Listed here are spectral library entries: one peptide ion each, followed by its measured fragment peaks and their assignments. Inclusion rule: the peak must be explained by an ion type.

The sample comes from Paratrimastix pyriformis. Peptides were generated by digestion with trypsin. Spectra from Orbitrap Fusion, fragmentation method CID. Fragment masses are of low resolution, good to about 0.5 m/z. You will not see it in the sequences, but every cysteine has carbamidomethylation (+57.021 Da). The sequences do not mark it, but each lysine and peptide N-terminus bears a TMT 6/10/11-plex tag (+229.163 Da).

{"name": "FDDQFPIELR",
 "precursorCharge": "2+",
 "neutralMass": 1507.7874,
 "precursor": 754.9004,
 "mass_to_charge": [288.28, 377.25, 492.27, 607.32, 610.31, 627.33, 707.38, 735.28, 745.95, 774.34, 854.35, 882.40, 885.52, 902.52, 1017.73, 1092.67, 1132.56, 1133.63, 1221.72, 1334.75],
 "rel_int": [31, 12, 36, 100, 7, 13, 3, 17, 30, 7, 7, 43, 15, 77, 40, 15, 18, 9, 51, 10],
 "ann": ["y(2)", "b(1)", "b(2)", "b(3)", "y(5)-NH3", "y(5)", "a(4)", "b(4)", "precursor-H2O^2", "y(6)", "a(5)", "b(5)", "y(7)-NH3", "y(7)", "y(8)", "b(7)", "y(9)", "y(9) 13C", "b(8)", "b(9)"]}
Probability correct: 0.99

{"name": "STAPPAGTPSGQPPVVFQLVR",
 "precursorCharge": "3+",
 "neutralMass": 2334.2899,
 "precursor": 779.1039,
 "mass_to_charge": [370.18, 387.34, 479.34, 489.25, 515.27, 527.85, 548.81, 632.33, 641.34, 662.22, 689.85, 712.48, 754.37, 761.44, 793.35, 811.39, 860.81, 911.15, 912.56, 923.94, 957.53, 1031.77, 1054.91, 1081.23, 1153.71, 1281.83, 1423.87],
 "rel_int": [22, 5, 4, 19, 7, 85, 4, 55, 13, 11, 9, 56, 17, 14, 9, 4, 12, 4, 65, 7, 8, 4, 100, 7, 5, 30, 5],
 "ann": ["y(3)-NH3", "y(3)", "y(8)^2", "b(3)", "y(4)", "y(9)^2", "b(10)^2", "b(12)-H2O^2", "b(12)^2", "y(5)", "b(13)^2", "y(13)^2", "b(6)", "y(6)", "b(7)-H2O", "b(7)", "y(7)", "b(17)^2", "b(8)", "y(18)^2", "y(8)", "b(19)^2", "y(9)", "b(20)^2", "b(11)", "b(12)", "y(13)"]}
Probability correct: 0.99

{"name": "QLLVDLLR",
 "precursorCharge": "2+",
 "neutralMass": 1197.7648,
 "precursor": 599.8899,
 "mass_to_charge": [175.14, 271.25, 288.23, 330.20, 358.24, 384.35, 401.35, 402.20, 443.43, 471.44, 584.30, 591.14, 615.30, 683.34, 728.48, 729.62, 798.43, 841.53, 911.61, 1024.70],
 "rel_int": [5, 4, 3, 3, 16, 3, 85, 2, 3, 14, 14, 26, 3, 9, 10, 2, 100, 17, 23, 15],
 "ann": ["y(1)", "y(2)-NH3", "y(2)", "a(1)", "b(1)", "y(3)-NH3", "y(3)", "y(3) 13C", "a(2)", "b(2)", "b(3)", "precursor-H2O^2", "y(5)", "b(4)", "y(6)", "y(6) 13C", "b(5)", "y(7)", "b(6)", "b(7)"]}
Probability correct: 0.99